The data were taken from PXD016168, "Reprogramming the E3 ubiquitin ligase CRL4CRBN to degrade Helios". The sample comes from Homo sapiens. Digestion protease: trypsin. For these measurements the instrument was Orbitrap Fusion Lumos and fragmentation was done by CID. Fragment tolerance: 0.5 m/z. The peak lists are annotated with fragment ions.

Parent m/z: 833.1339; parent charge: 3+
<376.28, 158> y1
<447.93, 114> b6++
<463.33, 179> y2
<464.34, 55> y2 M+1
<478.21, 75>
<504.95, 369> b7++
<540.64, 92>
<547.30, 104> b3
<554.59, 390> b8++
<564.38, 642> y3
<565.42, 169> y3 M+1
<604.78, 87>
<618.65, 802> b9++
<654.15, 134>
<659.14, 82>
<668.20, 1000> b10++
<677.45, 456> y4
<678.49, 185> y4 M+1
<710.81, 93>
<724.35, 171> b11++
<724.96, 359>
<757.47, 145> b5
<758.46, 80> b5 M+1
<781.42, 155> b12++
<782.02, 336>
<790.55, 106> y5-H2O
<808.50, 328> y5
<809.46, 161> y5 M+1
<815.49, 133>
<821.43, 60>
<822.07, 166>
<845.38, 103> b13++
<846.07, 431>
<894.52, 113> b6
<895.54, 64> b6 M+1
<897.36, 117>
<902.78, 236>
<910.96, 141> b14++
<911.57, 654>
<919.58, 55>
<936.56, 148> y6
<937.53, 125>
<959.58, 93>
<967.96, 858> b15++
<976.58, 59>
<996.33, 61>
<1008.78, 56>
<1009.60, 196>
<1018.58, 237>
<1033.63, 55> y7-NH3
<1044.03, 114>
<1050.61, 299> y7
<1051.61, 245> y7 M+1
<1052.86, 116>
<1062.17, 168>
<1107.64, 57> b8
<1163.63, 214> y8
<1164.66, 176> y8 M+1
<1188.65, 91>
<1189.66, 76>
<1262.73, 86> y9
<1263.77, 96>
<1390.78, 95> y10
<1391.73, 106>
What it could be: {"[TMT6plex]-TSEPLHNVQVLNQMITSK[TMT6plex]": "99%"}
PTMs: a TMT 6/10/11-plex tag on the N-terminus and a TMT 6/10/11-plex tag on K18
Mass error: +0.9 ppm
Cleavages seen: 14 of 17
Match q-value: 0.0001
From protein: Mitotic checkpoint serine/threonine-protein kinase BUB1 (BUB1, O43683)
Residues: 158-175
Neutral mass: 2496.380 Da